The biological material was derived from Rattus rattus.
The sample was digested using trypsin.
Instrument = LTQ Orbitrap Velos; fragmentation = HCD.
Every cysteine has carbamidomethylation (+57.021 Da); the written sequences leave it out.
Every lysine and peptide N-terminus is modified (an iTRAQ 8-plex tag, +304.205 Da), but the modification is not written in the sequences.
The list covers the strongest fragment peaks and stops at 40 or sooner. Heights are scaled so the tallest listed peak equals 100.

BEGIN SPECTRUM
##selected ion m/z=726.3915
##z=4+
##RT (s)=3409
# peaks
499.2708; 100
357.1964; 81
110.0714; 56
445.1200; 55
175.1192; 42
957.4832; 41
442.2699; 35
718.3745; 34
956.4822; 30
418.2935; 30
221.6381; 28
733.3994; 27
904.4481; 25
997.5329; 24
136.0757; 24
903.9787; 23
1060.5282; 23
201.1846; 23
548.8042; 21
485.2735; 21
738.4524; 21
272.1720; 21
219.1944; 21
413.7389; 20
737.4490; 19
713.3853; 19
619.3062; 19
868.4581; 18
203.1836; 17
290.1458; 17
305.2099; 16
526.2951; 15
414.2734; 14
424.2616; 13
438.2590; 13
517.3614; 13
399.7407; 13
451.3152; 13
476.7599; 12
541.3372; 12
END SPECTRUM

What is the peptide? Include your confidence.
{"HVGDLGNVAAGKDGVAN(deam)VSIEDR": "95%"}

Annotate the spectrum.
{"110.0714": "immonium H", "175.1192": "y1", "221.6381": "b1 2+", "290.1458": "y2", "305.2099": "cleaved tag", "357.1964": "b4 2+", "413.7389": "b5 2+", "414.2734": "a1", "442.2699": "b1", "499.2708": "b7 2+", "541.3372": "b2", "548.8042": "b8 2+", "619.3062": "y5", "713.3853": "b4", "718.3745": "y6", "868.4581": "y14 2+", "903.9787": "y15 2+", "997.5329": "b7", "1060.5282": "y10"}

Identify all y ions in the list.
y1, y2, y5, y6, y10, y14 and y15.

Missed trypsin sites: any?
The peptide has 1, after K12.